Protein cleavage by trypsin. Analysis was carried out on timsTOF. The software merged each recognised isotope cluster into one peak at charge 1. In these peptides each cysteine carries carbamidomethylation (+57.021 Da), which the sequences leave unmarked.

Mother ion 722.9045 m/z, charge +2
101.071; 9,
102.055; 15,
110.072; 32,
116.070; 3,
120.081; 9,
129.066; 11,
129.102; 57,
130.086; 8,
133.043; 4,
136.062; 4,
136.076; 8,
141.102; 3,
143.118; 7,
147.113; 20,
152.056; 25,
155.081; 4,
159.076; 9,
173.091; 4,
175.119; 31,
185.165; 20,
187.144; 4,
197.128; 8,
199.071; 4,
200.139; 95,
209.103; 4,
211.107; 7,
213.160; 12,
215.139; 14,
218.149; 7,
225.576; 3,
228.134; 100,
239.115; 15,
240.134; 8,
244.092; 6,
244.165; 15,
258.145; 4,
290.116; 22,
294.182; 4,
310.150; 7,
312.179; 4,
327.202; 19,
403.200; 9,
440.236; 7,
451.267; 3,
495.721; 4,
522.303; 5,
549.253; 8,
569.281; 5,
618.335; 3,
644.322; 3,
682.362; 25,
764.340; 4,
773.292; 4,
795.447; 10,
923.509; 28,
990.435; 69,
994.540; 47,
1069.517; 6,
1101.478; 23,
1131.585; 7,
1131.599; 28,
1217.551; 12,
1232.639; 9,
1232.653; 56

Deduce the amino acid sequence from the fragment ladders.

Taking the precursor at m/z 722.9045 with its charge of 2+, we get a neutral mass of 1443.794 Da.

y series | from C-terminus | start H2O + H+ (19.018):
y1 175.119: +156.101 = R
y2 312.179: +137.060 = H
y3 440.236: +128.057 = Q
y4 569.281: +129.045 = E
y5 682.362: +113.081 = L/I
y6 795.447: +113.085 = L/I
y7 923.509: +128.062 = Q
y8 994.540: +71.031 = A
y9 1131.599: +137.059 = H
y10 1232.653: +101.054 = T
Last y ion to whole peptide (MH+): 212.15 = possibly L/I + V

The b series goes from the N-terminus, and its starting value is a proton (1.007):
b2 213.160: +212.153 = possibly L/I + V
b4 451.267: +238.107 = possibly H + T
b5 522.303: +71.036 = A

The steps fix [212.153 Da]THAQLLEQHR, where a mass stands for residues that they leave open. Each L may be isoleucine.

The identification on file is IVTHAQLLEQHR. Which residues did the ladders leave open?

IV accounts for the 212.153 gap (calc. 212.152).
The peptide's calculated mass is 1443.795 Da.

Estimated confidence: very strong
Assignments:
101.071: imm. Q
102.055: imm. E
110.072: imm. H
175.119: y1
185.165: a2
213.160: b2
310.150: THA internal
312.179: y2
440.236: y3
451.267: b4
522.303: b5
569.281: y4
682.362: y5
795.447: y6
923.509: y7
994.540: y8
1131.599: y9
1232.653: y10